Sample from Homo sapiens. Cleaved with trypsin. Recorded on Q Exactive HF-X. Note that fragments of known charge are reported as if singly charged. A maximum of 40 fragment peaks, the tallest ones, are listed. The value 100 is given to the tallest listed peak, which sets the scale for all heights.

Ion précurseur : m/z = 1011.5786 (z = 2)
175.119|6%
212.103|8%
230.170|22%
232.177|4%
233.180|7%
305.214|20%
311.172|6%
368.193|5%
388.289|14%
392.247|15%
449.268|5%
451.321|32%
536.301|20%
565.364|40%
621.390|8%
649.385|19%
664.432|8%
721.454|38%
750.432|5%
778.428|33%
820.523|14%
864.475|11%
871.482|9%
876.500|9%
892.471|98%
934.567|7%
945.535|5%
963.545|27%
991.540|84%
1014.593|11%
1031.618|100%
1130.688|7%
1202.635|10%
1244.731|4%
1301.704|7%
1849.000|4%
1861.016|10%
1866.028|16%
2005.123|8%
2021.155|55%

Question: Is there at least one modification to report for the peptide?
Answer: Yes, this peptide carries a TMTpro tag on the N-terminus and a TMTpro tag on K14.

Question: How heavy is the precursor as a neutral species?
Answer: 2021.143 Da; that is (m/z − 1.00728) times 2.

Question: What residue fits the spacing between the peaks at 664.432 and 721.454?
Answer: The gap comes to 57.022. The residue that fits is glycine (G), residue mass 57.021.

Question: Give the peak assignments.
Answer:
451.32  y1 +K(+304.21)
565.36  y2 +N
664.43  y3 +V
721.45  y4 +G
820.52  y5 +V
934.57  y6 +N
1031.62  y7 +P
1130.69  y8 +V
1244.73  y9 +N
392.25  b1 +(+304.21)-S
449.27  b2 +G
536.30  b3 +S
649.39  b4 +L
778.43  b5 +E
892.47  b6 +N
991.54  b7 +V
1202.64  b9 +PN
1301.70  b10 +V
1014.59  y7-NH3
621.39  a4
750.43  a5
864.48  a6
963.55  a7
212.10  internal-PN
311.17  internal-NVP
368.19  internal-PNVG
305.21  intact tag

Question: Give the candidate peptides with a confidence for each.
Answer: (+304.21)-SGSLENVPNVGVNK(+304.21)
Conf.: 99%
Other possibilities: none found

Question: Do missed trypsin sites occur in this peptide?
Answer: Missed sites: 0.

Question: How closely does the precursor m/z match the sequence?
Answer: Calculation gives m/z 1011.5774, hence an error of +1.2 ppm.

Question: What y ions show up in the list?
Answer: y1, y2, y3, y4, y5, y6, y7, y8 and y9.

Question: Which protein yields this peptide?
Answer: Biliverdin reductase A (BLVRA, P53004), residues 235 to 248.